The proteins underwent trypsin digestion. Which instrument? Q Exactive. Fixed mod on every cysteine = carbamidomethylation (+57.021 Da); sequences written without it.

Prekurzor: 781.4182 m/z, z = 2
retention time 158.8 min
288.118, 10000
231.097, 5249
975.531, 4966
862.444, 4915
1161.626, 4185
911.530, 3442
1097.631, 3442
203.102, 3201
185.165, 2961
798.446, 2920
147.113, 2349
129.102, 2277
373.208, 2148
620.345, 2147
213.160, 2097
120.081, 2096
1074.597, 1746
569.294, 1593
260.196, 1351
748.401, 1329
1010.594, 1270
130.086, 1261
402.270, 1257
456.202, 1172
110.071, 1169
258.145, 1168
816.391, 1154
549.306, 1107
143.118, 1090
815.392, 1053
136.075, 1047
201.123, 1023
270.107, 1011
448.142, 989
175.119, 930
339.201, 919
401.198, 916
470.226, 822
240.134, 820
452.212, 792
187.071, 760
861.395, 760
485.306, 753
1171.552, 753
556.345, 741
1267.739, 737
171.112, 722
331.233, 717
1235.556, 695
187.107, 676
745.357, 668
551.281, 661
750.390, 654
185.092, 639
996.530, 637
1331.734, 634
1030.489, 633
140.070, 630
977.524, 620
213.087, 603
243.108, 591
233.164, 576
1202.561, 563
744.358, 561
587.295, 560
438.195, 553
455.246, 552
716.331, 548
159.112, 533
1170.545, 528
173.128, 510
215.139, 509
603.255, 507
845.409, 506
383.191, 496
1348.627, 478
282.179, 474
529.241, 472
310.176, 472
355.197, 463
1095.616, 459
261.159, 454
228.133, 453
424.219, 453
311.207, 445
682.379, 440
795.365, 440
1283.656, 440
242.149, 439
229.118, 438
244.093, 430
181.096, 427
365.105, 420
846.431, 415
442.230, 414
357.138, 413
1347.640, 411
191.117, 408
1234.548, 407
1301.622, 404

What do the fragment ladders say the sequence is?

The precursor's neutral mass is 1560.822 Da, given m/z 781.4182 and charge 2+.

The y series is read from the C-terminus and starts from water plus a proton (19.018):
y1 147.113: +128.095 = K
y2 260.196: +113.083 = L/I
y3 331.233: +71.037 = A
y4 402.270: +71.037 = A
y5 549.306: +147.036 = M(+15.99)
y6 620.345: +71.039 = A
y7 748.401: +128.056 = Q
y8 862.444: +114.043 = N
y9 975.531: +113.087 = L/I
y10 1074.597: +99.066 = V
y11 1161.626: +87.029 = S
y13 1331.734: +170.108 = a gap that could be A + V, or G + L/I
Whole peptide (MH+) minus the last y ion: 230.10 = a gap that could be E + T, or M + V

b ions, from the N-terminus, starting at a proton (1.007):
b2 231.097: +230.090 = a gap that could be E + T, or M + V
b3 288.118: +57.021 = G
b4 401.198: +113.080 = L/I

Result: {230.090}GLSVLNQAM[+15.9949]AALK, incomplete where a mass is shown. L stands for leucine or isoleucine, which have the same mass.

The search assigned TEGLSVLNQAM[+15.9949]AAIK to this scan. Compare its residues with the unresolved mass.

Gap 230.090 -> TE (230.090)
Total: 1560.818 Da calculated, 1560.822 Da from the precursor.

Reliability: 0.99
Peak labels: 288.12 b3, 231.10 b2, 975.53 y9, 862.44 y8, 1161.63 y11, 911.53 y9-CH4SO, 1097.63 y11-CH4SO, 203.10 a2, 185.17 int. VL-CO, 798.45 y8-CH4SO, 147.11 y1, 129.10 y1-H2O, 373.21 a4, 620.35 y6, 213.16 int. VL, 1074.60 y10, 569.29 b6-H2O, 260.20 y2, 748.40 y7, 1010.59 y10-CH4SO, 130.09 y1-NH3, 402.27 y4, 258.15 int. GLS, 549.31 y5, 143.12 int. GL-CO, 201.12 int. LS, 270.11 b3-H2O, 401.20 b4, 470.23 b5-H2O, 240.13 int. GLS-H2O, 187.07 int. EG, 485.31 y5-CH4SO, 556.35 y6-CH4SO, 1267.74 y13-CH4SO, 171.11 int. GL, 331.23 y3, 187.11 int. SV, 1331.73 y13, 213.09 b2-H2O, 243.11 int. NQ, 159.11 int. SV-CO, 173.13 int. LS-CO, 845.41 y8-NH3, 383.19 b4-H2O, 228.13 int. LN, 682.38 b7-H2O